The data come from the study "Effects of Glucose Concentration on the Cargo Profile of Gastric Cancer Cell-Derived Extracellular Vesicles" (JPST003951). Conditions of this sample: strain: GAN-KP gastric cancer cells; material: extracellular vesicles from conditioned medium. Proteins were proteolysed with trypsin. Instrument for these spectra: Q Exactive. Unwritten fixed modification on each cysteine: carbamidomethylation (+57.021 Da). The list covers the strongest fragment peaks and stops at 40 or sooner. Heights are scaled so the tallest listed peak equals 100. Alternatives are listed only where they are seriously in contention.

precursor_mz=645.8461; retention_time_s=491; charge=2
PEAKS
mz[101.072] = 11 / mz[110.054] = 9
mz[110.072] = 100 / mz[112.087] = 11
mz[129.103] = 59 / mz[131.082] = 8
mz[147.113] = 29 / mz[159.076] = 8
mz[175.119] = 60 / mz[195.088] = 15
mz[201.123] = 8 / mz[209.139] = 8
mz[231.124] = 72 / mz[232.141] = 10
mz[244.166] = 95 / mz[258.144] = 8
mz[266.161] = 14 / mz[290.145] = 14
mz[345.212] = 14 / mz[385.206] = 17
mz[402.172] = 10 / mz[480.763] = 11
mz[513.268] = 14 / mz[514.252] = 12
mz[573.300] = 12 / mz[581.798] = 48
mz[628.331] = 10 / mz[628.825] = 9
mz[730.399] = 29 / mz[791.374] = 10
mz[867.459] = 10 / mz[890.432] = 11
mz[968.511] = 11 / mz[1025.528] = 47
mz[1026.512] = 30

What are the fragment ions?
175.119 [y1 +R], 232.141 [y2 +G], 730.399 [y7], 867.459 [y8 +H], 968.511 [y9 +T], 1025.528 [y10 +G], 513.268 [y10 2+], 581.798 [y11 2+ +H], 266.161 [b2 +KH], 131.082 [GT-CO internal], 159.076 [GT internal], 195.088 [HG internal], 110.072 [Imm-H], 112.087 [Imm-R-NH3]

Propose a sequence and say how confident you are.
{"KHGTHGAALWGR": "99%"}

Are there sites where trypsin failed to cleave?
Uncut after K1; total 1.

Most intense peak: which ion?
m/z 110.072 represents Imm-H, namely the immonium ion of histidine.

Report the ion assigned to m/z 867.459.
m/z 867.459 = y8; the last 8 residues (HGAALWGR), charge 1+.